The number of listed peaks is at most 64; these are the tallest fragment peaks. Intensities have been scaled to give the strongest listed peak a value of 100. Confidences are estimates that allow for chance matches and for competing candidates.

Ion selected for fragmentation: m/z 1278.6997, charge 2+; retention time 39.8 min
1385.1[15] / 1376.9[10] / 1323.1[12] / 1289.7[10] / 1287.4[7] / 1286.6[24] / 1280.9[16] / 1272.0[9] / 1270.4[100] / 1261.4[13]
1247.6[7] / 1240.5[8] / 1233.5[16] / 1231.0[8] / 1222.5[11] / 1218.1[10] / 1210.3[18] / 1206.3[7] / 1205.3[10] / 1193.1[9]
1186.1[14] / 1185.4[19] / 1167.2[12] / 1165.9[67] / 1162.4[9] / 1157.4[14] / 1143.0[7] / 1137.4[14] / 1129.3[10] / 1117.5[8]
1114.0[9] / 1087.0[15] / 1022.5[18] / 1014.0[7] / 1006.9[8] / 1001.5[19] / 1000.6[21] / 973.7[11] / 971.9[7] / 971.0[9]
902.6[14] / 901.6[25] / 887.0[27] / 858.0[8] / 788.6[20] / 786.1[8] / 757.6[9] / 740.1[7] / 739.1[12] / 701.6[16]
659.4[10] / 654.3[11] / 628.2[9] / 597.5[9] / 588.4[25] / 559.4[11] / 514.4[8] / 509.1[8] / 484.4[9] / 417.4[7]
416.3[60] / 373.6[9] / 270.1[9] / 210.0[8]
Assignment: ILGTETGINLEETGKVLSIGDGIAR
Assignment confidence: near certain
Alternative assignments: none
Mods: none
Molecular formula: C110H190N30O39
Calculated monoisotopic mass: 2555.3806 Da
Mass error: +1.6 ppm
Explained intensity: 35%
Backbone bonds with an ion: 10 of 24
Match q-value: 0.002
Taxon: Caenorhabditis elegans
Neutral mass: 2555.385 Da
Stretches of unproven order: T4-E12, T13-K15, G20-D21, G22-R25
Fragment assignments: y4 at 416.3 | y4 iso1 at 417.4 | y6 at 588.4 | b6-H2O at 597.5 | b7-H2O at 654.3 | y7 at 701.6 | a8 at 757.6 | y8 at 788.6 | y9 at 901.6 | y9 iso1 at 902.6 | y10 at 1000.6 | y22^2+ at 1137.4 | y23^2+ at 1165.9 | y24^2+ at 1222.5 | y13 at 1286.6

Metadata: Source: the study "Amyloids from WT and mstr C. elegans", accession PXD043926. organism=Caenorhabditis elegans. The study profiles the amyloid proteome of Caenorhabditis elegans, comparing wild-type (N2) worms with an mstr strain. Amyloids were enriched from young adult worms and analysed by bottom-up proteomics. Young adult worms homogenized in NP-40 lysis buffer, Benzonase-treated; insoluble pellet washed, amyloids recovered in water washes and salted out with 200 mM NaCl; trypsin and chymotrypsin digestion; Orbitrap Fusion Lumos LC-MS/MS. Experimental condition: strain: N2; genotype: wild type; material: whole worms; time: young adult; extract: amyloid enrichment (water-recovered, NaCl-precipitated insoluble fraction). The protease used was trypsin. Mass spectrometer Orbitrap Fusion Lumos, fragmentation HCD. Fragment masses are of low resolution, good to about 0.5 m/z.